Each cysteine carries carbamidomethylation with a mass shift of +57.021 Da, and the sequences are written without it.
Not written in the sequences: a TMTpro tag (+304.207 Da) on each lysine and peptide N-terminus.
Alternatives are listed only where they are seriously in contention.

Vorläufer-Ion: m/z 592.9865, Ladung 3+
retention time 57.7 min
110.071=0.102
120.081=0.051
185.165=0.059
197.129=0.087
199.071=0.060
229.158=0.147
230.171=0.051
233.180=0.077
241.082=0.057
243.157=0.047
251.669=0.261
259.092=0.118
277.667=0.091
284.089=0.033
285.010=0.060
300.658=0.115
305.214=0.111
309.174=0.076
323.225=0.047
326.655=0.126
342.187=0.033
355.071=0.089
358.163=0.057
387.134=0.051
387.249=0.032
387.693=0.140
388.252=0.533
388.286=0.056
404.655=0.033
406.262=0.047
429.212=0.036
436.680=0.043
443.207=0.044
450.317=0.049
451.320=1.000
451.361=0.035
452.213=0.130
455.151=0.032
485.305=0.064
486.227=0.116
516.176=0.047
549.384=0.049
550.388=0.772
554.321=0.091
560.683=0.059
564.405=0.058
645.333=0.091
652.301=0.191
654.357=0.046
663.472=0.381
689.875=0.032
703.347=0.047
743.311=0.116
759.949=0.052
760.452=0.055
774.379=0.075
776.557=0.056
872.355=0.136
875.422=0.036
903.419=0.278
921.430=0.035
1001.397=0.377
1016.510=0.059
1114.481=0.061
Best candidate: T[Phospho]PCEEILVK
Reliability: 99%
Alternatives: none found
Formula: C63[13C]14H132N13[15N]4O25PS
Monoisotopic mass: 1775.9390 Da
Precursor error: -0.7 ppm
Intensity explained: 52%
Bond coverage: 7 of 8
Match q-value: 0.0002
Protein match: Filamin-A (FLNA, P21333)
Location: 2599-2607
Species: Homo sapiens
Precursor neutral mass: 1775.938 Da
Residues the ladder does not order: P2-C3
Marked peaks: 241.08 = EE-18 internal, 259.09 = EE internal, 305.21 = intact tag, 387.13 = PCE internal, 451.32 = y1, 485.31 = b2-98, 486.23 = b1, 516.18 = PCEE internal, 550.39 = y2, 645.33 = b3-98, 663.47 = y3, 743.31 = b3, 774.38 = b4-98, 776.56 = y4, 872.36 = b4, 903.42 = b5-98, 1001.40 = b5, 1016.51 = b6-98, 1114.48 = b6

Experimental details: Source organism: Homo sapiens. Digestion of the proteins employed trypsin. Fragmentation by HCD; spectra measured on Orbitrap Exploris 480.